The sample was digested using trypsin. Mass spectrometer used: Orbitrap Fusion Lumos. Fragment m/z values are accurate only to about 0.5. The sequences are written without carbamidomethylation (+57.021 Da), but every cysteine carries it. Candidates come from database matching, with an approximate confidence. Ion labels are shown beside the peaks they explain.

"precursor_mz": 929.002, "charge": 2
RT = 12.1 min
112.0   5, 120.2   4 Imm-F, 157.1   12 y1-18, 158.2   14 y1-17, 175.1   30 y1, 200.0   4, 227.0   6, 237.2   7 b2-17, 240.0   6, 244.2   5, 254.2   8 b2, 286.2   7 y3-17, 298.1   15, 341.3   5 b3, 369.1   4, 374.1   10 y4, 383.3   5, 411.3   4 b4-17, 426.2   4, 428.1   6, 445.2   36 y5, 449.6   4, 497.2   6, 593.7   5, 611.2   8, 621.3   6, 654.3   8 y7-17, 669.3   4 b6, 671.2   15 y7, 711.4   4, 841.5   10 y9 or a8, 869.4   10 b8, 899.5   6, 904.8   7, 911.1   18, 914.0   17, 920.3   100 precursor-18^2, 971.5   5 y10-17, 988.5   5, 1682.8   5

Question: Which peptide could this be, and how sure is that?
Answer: RPSSLQSLFGLPEAAGAR
Posterior probability: 99%

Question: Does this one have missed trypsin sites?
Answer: No missed cleavages.